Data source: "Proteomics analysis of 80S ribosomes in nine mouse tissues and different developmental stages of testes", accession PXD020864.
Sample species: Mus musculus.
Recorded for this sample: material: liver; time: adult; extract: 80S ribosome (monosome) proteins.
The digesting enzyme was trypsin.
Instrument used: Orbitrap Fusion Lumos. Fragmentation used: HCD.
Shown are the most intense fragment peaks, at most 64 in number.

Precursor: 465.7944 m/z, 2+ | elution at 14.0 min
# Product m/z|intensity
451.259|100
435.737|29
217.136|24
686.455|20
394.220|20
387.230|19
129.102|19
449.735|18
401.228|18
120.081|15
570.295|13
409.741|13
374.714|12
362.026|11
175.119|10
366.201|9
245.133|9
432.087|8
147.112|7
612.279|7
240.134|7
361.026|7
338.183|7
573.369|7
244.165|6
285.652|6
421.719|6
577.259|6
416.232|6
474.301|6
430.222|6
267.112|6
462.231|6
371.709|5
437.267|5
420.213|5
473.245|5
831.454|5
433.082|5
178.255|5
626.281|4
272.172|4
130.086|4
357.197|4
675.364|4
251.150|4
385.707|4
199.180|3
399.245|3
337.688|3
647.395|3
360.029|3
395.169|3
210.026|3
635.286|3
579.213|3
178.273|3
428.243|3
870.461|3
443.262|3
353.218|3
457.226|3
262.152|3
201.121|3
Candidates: {"MILVAQKK": 0.90}
Intensity explained: 17%
Bonds covered: 4 of 7
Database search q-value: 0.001
Protein match: E3 ubiquitin-protein ligase listerin (Ltn1, Q6A009)
Residues: 1006-1013
Taxon: Mus musculus
Observed mass: 929.574 Da
Residues the ladder does not order: M1-I2, A5-K7
Peaks accounted for:
mz,ion
129.102,y1-H2O
130.086,y1-NH3
147.112,y1
217.136,a2
245.133,b2
474.301,y4
573.369,y5
686.455,y6